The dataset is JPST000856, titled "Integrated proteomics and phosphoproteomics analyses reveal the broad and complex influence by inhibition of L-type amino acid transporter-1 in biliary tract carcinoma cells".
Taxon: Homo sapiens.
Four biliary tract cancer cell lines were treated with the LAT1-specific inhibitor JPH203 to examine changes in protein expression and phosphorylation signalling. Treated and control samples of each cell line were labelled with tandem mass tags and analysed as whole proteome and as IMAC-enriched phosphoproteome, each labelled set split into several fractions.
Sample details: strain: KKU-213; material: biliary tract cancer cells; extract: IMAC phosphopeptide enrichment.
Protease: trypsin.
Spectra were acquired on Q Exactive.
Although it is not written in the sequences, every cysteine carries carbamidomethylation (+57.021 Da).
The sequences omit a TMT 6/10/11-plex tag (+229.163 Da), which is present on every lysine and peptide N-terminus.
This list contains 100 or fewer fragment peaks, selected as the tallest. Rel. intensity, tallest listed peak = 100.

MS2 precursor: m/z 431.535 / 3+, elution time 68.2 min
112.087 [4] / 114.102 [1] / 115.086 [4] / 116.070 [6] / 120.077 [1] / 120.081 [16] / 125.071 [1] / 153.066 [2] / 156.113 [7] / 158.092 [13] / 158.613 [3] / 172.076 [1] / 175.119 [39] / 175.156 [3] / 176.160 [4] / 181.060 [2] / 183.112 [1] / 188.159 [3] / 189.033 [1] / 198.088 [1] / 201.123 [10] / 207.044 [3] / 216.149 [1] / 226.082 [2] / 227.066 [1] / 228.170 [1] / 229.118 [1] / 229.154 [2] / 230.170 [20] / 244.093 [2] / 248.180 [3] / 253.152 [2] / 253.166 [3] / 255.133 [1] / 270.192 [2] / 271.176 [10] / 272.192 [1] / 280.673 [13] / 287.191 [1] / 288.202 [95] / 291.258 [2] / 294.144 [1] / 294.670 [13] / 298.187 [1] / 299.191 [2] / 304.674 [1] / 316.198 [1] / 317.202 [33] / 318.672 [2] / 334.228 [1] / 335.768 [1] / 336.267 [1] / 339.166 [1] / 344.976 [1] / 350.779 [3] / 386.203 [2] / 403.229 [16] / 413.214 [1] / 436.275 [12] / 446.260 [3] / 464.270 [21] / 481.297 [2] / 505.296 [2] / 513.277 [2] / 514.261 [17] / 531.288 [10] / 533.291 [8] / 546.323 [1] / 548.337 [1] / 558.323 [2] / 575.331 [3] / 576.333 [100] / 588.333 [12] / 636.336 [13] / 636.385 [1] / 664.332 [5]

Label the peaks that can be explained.
y1: 175.119
y2: 288.202
y3: 403.229
y4: 531.288
b1: 317.202
b2: 464.270
y1-NH3: 158.092
y2-H2O: 270.192
y2-NH3: 271.176
y3-NH3: 386.203
y4-H2O: 513.277
y4-NH3: 514.261
b2-H2O: 446.260
b3-H3PO4: 533.291
b4-H3PO4: 664.332
a2: 436.275
DL-CO internal: 201.123
DL internal: 229.118
QD internal: 244.093
R-NH3 immonium: 112.087
F immonium: 120.081
whole tag: 230.170

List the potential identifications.
SFS[+79.9663]MQDLR - 99%

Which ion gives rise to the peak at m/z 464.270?
m/z 464.270 is identified as b2, representing the first 2 residues (SF), charge 1+.

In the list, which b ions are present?
b1 and b2.